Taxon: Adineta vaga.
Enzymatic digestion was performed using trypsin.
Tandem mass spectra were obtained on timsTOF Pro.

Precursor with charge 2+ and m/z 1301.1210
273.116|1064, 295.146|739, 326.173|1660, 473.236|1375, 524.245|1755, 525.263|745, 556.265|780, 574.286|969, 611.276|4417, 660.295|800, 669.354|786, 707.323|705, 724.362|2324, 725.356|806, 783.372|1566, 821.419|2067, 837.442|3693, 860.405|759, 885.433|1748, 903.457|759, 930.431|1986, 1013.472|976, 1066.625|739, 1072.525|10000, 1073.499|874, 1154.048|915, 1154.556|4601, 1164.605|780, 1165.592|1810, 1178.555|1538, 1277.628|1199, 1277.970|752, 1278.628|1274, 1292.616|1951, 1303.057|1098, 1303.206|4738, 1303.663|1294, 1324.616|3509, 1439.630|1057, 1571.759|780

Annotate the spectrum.
m/z 273.116: y2-NH3
m/z 295.146: b2
m/z 326.173: PLD internal
m/z 473.236: PLDF internal
m/z 524.245: y4
m/z 574.286: y10-NH3++
m/z 611.276: y5
m/z 707.323: y6-NH3
m/z 724.362: y6
m/z 783.372: b6
m/z 837.442: y7
m/z 930.431: b7
m/z 1013.472: b8-H2O
m/z 1072.525: y18++
m/z 1154.048: y19++
m/z 1164.605: y10
m/z 1178.555: b9
m/z 1277.628: b10
m/z 1278.628: b10 isotope
m/z 1292.616: p-NH3++
m/z 1324.616: y11

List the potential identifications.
{"FFYPLDFTFVC(cam)PTEIISFSDR": "confident, 99%"}

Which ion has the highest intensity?
You are looking at y18++ at m/z 1072.525, which corresponds to the last 18 residues (PLDFTFVCPTEIISFSDR), charge 2+.